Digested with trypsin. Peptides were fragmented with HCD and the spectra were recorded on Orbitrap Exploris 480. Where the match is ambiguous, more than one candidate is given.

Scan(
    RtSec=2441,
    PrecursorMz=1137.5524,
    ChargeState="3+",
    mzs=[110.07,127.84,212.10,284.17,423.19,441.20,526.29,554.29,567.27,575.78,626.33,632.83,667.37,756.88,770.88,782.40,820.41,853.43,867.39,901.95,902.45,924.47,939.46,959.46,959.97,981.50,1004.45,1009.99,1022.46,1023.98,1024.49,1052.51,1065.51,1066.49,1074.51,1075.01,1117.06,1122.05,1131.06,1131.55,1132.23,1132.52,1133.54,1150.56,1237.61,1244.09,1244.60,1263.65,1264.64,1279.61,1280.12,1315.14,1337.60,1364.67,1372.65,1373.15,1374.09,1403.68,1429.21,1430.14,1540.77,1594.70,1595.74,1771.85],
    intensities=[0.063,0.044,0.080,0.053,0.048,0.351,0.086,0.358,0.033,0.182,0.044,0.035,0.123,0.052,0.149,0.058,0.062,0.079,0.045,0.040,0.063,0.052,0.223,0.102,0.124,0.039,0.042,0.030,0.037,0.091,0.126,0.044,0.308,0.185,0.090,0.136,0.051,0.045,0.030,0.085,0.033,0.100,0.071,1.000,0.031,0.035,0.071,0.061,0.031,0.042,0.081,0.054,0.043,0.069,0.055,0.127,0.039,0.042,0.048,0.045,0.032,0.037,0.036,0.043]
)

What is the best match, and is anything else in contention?
* [Gln->pyro-Glu]-QITDLLDAAGMKYHVYDETIPNPTDENVHK	very high, 99%

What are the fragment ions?
Imm-H (110.07) | int. PN (212.10) | y(2) (284.17) | b(4)-H2O (423.19) | b(4) (441.20) | a(5) (526.29) | b(5) (554.29) | y(10)-NH3^2 (567.27) | y(10)^2 (575.78) | y(5) (626.33) | b(6) (667.37) | b(14)^2 (770.88) | b(7) (782.40) | b(15)^2 (820.41) | b(8) (853.43) | b(16)^2 (901.95) | b(16)^2 iso1 (902.45) | b(9) (924.47) | y(8) (939.46) | b(17)^2 (959.46) | b(10) (981.50) | b(18)^2 (1023.98) | b(18)^2 iso1 (1024.49) | b(19)-H2O^2 (1065.51) | b(19)^2 (1074.51) | b(19)^2 iso1 (1075.01) | b(20)-H2O^2 (1122.05) | b(20)^2 (1131.06) | p-H2O^3 (1131.55) | y(10)-NH3 (1133.54) | y(10) (1150.56) | y(21)^2 (1244.09) | y(21)^2 iso1 (1244.60) | y(11) (1263.65) | y(22)^2 (1279.61) | y(22)^2 iso1 (1280.12) | y(23)^2 (1315.14) | y(12) (1364.67) | y(24)^2 (1372.65) | y(24)^2 iso1 (1373.15) | b(13) (1403.68) | y(25)^2 (1429.21) | b(14) (1540.77) | y(15) (1771.85)

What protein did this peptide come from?
L-threonine dehydrogenase (C3Y92_00550, A0A4P6HFU0, Solidesulfovibrio carbinolicus), residues 54 to 83.

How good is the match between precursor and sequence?
Since the calculated m/z is 1137.5452, the error works out to +6.4 ppm.

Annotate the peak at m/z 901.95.
The peak at m/z 901.95 belongs to b(16)^2, i.e. the first 16 residues (QITDLLDAAGMKYHVY), charge 2+.